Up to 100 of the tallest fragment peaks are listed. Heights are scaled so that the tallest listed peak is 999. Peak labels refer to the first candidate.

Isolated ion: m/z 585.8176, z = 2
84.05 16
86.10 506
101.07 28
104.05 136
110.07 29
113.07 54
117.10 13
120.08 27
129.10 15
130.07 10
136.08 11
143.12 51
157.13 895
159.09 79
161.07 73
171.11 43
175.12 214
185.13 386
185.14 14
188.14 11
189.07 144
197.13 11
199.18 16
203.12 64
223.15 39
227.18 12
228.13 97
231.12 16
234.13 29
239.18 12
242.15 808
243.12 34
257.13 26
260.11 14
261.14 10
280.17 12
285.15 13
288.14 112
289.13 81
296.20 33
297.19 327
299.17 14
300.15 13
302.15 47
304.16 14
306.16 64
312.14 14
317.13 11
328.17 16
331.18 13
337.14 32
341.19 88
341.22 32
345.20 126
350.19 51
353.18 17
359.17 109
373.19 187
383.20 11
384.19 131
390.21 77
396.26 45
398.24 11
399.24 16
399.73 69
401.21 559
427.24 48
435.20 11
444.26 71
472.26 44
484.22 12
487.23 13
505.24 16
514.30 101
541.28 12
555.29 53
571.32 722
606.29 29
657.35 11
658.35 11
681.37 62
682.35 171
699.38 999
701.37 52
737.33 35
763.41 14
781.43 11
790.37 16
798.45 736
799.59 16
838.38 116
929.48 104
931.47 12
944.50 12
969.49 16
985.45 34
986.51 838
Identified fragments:
175.12 → y1
304.16 → y2
401.21 → y3
514.30 → y4
571.32 → y5
699.38 → y6
350.19 → y6 2+
798.45 → y7
399.73 → y7 2+
929.48 → y8
986.51 → y9
185.13 → b2
242.15 → b3
373.19 → b4
472.26 → b5
383.20 → y3-H2O
384.19 → y3-NH3
681.37 → y6-H2O
682.35 → y6-NH3
341.19 → y6-H2O 2+
781.43 → y7-NH3
969.49 → y9-NH3
157.13 → a2
345.20 → a4
444.26 → a5
143.12 → int LG-CO
161.07 → int GM-CO
171.11 → int LG
189.07 → int GM
203.12 → int MV-CO
228.13 → int VQ
231.12 → int MV
285.15 → int VQG
288.14 → int GMV
299.17 → int QGL
302.15 → int LGM
359.17 → int MVQ
398.24 → int VQGL
84.05 → E-H2O immonium
86.10 → L/I immonium
101.07 → Q immonium
104.05 → M immonium
Best candidate: ALGMVQGLPER (near certain)
Modifications: none; Elemental formula: C50H87N15O15S; Calculated monoisotopic mass: 1169.6227 Da; Matched intensity: 83%; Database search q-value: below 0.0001; Order not fixed by the main ion series: A1-L2

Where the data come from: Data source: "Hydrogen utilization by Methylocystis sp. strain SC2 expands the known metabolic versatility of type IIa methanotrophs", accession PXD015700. Organism: Methylocystis hydrogenophila. Sample details: strain: SC2; material: cells. The proteins underwent trypsin digestion. Instrument used: Q Exactive.